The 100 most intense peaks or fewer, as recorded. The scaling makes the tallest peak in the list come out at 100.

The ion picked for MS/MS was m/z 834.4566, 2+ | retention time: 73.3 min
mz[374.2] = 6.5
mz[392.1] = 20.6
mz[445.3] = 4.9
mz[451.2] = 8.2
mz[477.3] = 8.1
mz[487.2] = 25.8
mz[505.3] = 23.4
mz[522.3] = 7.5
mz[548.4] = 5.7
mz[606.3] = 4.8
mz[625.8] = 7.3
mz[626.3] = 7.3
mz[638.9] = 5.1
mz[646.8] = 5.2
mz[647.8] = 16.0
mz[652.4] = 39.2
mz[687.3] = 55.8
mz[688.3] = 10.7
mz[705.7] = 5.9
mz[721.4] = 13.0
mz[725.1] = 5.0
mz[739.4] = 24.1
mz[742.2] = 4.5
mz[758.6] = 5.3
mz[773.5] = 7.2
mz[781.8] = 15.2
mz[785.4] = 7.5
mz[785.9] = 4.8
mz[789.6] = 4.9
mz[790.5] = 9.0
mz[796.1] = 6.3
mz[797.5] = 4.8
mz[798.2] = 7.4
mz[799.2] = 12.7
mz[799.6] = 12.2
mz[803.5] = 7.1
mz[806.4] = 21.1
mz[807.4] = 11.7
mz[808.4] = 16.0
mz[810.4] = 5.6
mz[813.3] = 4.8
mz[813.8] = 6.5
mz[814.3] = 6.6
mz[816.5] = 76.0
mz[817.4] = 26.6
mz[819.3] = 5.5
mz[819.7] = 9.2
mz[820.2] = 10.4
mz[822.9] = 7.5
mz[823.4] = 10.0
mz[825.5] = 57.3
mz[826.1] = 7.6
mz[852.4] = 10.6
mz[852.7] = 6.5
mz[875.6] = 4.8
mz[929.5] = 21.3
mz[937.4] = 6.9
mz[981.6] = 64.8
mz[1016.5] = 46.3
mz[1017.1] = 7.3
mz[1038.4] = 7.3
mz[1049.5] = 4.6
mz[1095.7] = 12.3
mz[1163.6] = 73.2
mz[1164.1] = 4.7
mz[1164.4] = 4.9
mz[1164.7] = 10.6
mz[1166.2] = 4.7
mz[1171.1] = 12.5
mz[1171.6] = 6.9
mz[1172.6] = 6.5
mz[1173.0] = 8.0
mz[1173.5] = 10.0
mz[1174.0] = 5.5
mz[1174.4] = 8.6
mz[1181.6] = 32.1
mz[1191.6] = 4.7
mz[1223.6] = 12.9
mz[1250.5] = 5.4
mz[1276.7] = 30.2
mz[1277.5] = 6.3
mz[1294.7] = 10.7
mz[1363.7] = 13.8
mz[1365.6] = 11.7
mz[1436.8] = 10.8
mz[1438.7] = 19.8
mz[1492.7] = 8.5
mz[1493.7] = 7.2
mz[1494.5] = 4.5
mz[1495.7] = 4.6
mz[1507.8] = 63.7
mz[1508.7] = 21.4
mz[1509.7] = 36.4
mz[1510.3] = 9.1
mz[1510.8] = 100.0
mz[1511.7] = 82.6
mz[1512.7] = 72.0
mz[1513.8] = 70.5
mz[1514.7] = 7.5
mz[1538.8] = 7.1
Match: [TMTpro]-SIFSLEGGQAAAGR 0.99
Modifications: a TMTpro tag on the N-terminus; Chemical formula: C66[13C]7H119N19[15N]2O23; Theoretical neutral mass: 1666.8963 Da; Backbone bonds with an ion: 13 of 13; Organism: Streptomyces formicae
Assigned peaks: 374.2 y4, 445.3 y5, 687.3 y8, 816.5 y9, 929.5 y10, 1016.5 y11, 1163.6 y12, 1276.7 y13, 638.9 y13(2+), 392.1 b1, 505.3 b2, 652.4 b3, 739.4 b4, 852.4 b5, 981.6 b6, 1038.4 b7, 1095.7 b8, 1223.6 b9, 1294.7 b10, 1365.6 b11, 1436.8 b12, 1493.7 b13, 487.2 b2-H2O, 721.4 b4-H2O, 477.3 a2, 825.5 parent-H2O(2+), 688.3 y8 M+1, 817.4 y9 M+1, 1277.5 y13 M+1

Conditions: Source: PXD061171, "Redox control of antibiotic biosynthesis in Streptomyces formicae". The sample originates from Streptomyces formicae. The peptides come from proteins digested with trypsin. Fragmentation by CID; spectra measured on Orbitrap Eclipse. Fragment tolerance: 0.5 m/z.